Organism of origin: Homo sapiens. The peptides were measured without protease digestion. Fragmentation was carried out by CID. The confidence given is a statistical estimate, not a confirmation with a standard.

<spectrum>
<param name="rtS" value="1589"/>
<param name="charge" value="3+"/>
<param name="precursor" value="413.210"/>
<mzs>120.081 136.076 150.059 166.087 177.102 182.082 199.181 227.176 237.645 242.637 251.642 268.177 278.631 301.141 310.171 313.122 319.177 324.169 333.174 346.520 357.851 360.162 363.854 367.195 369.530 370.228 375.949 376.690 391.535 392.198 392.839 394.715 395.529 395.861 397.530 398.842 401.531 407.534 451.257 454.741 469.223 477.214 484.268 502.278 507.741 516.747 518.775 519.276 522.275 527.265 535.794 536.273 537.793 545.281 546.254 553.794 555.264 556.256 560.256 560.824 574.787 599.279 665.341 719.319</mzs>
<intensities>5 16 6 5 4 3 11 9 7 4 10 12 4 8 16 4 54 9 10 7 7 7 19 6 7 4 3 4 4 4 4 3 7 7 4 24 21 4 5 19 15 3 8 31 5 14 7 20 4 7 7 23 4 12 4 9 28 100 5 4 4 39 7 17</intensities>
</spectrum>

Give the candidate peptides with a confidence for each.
{"KRFSYSRYM": 0.99}

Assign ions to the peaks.
- 150.059: y1 +M
- 313.122: y2 +Y
- 469.223: y3 +R
- 556.256: y4 +S
- 278.631: y4(2+)
- 719.319: y5 +Y
- 360.162: y5(2+)
- 477.214: y7(2+) +FS
- 555.264: y8(2+) +R
- 546.254: y8-18(2+)
- 268.177: b2-17
- 502.278: b4-17
- 251.642: b4-17(2+)
- 665.341: b5-17
- 333.174: b5-17(2+)
- 376.690: b6-17(2+)
- 454.741: b7-17(2+)
- 536.273: b8-17(2+)
- 407.534: parent-17(3+)
- 120.081: immonium F
- 136.076: immonium Y

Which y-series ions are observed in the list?
y1, y2, y3, y4, y5, y7 and y8.

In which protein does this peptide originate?
Ubiquitin carboxyl-terminal hydrolase 15 (USP15, Q9Y4E8), residues 836 to 844.